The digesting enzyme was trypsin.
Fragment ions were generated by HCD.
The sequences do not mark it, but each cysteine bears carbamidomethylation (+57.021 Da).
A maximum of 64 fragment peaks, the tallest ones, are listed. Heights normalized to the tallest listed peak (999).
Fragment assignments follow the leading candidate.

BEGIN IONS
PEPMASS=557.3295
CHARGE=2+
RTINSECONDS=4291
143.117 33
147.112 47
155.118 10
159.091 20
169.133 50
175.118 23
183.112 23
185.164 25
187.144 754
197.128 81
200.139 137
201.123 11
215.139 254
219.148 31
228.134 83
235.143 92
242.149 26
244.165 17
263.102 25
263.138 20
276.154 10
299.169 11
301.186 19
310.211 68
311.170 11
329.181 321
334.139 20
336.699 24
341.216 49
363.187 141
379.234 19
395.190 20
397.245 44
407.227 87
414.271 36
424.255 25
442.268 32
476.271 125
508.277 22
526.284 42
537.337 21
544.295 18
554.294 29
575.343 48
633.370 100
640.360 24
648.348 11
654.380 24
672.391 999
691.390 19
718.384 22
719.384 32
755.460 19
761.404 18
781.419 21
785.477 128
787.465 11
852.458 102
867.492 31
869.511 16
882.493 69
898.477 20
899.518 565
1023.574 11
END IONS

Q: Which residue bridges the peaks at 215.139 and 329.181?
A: The gap comes to 114.042. The residue that fits is asparagine (N), residue mass 114.043.

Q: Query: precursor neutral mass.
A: Computed: 1112.644 Da. Method: (m/z − 1.00728) × 2.

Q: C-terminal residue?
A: K = lysine.

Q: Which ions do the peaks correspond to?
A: 147.11 = y1 +K | 276.15 = y2 +E | 363.19 = y3 +S | 476.27 = y4 +I | 575.34 = y5 +V | 672.39 = y6 +P | 336.70 = y6^2 | 785.48 = y7 +I | 899.52 = y8 +N | 215.14 = b2 +TL | 329.18 = b3 +N | 442.27 = b4 +I | 654.38 = y6-H2O | 882.49 = y8-NH3 | 197.13 = b2-H2O | 311.17 = b3-H2O | 424.26 = b4-H2O | 187.14 = a2 | 301.19 = a3 | 414.27 = a4 | 183.11 = internal IS-H2O | 200.14 = internal LN-CO | 201.12 = internal IS | 228.13 = internal LN | 310.21 = internal IPV | 341.22 = internal LNI | 397.25 = internal PVIS | 526.28 = internal PVISE

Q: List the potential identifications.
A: {"TLNIPVISEK": "almost certain, 99%"}

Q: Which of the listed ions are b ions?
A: b2, b3 and b4.

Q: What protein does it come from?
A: LysM and putative peptidoglycan-binding domain-containing protein 2 (LYSMD2, Q8IV50), residues 112 to 121.

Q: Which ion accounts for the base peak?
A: The ion at m/z 672.391 is y6, corresponding to the last 6 residues (PVISEK), charge 1+.

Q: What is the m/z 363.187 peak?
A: The peak at m/z 363.187 belongs to y3, i.e. the last 3 residues (SEK), charge 1+.